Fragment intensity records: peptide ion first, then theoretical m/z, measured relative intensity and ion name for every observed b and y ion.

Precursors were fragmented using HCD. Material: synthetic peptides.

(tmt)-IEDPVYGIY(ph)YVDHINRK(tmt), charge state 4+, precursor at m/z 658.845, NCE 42
343.254	18	b1
376.276	20	y1
380.256	2	y4++
448.785	59	y5++
472.297	16	b2
506.298	10	y6++
555.833	10	y7++
587.324	100	b3
637.364	23	y8++
684.377	31	b4
758.879	20	y9++
783.445	29	b5
815.421	4	y10++
843.932	13	y11++
896.563	6	y5
925.464	5	y12++
1003.530	6	b7
1011.590	2	y6
1110.658	2	y7

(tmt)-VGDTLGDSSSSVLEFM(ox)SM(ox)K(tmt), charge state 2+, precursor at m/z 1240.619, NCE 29
329.239	25	b1
376.276	33	y1
501.287	100	b3
523.311	8	y2
602.335	17	b4
610.343	17	y3
715.419	25	b5
772.440	8	b6
887.467	92	b7
904.447	8	y5
974.499	8	b8
1033.490	17	y6
1061.531	8	b9
1146.574	8	y7
1148.563	8	b10
1235.595	8	b11
1334.664	25	b12
1447.748	25	b13
1576.790	33	b14
1593.770	17	y12
1723.859	8	b15

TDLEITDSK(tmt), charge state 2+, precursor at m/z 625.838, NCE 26
217.082	6	b2
330.166	18	b3
340.195	1	y4++
376.276	13	y1
396.737	2	y5++
459.209	50	b4
463.308	20	y2
517.800	10	y7++
572.293	22	b5
578.335	32	y3
673.340	5	b6
679.382	100	y4
792.466	45	y5
921.509	14	y6

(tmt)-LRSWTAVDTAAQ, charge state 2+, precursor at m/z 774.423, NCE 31
147.076	48	y1
218.114	34	y2
289.151	4	y3
390.198	3	y4
472.779	8	b6++
522.314	13	b7++
579.827	100	b8++
630.351	53	b9++
665.869	69	b10++
701.388	52	b11++
873.514	3	b5
944.552	5	b6
1043.620	8	b7
1158.647	15	b8
1259.695	7	b9
1330.732	11	b10
1401.769	9	b11

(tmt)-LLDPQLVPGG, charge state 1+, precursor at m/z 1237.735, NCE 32
230.114	2	y3
343.254	9	b1
456.338	9	b2
571.365	100	b3
667.377	1	y7
668.418	2	b4
796.477	27	b5
909.561	53	b6
1008.629	43	b7

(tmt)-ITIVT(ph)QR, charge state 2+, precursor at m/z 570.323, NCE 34
175.119	100	y1
303.178	85	y2
343.254	71	b1
444.302	34	b2
557.386	45	b3
656.454	43	b4

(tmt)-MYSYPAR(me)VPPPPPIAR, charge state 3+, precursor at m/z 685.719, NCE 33
175.119	43	y1
246.156	3	y2
325.703	5	y6++
361.211	13	b1
374.229	12	y7++
422.756	21	y8++
524.274	3	b2
553.346	4	y5
556.792	100	b7++
606.326	65	b8++
611.306	6	b3
654.852	16	b9++
703.379	11	b10++
747.451	18	y7
751.905	12	b11++
766.441	51	y14++
774.369	25	b4
800.431	6	b12++
844.504	58	y8
847.972	78	y15++
905.500	12	b14++
941.018	22	b15++
943.572	14	y9

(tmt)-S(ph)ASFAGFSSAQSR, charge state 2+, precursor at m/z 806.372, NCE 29
175.119	85	y1
262.151	28	y2
390.210	13	y3
397.169	100	b1
461.247	20	y4
468.206	16	b2
548.279	29	y5
555.238	16	b3
635.311	46	y6
702.306	19	b4
773.343	34	b5
782.379	41	y7
830.365	28	b6
839.401	98	y8
910.438	87	y9
977.433	18	b7
1057.506	59	y10
1144.538	72	y11
1215.575	89	y12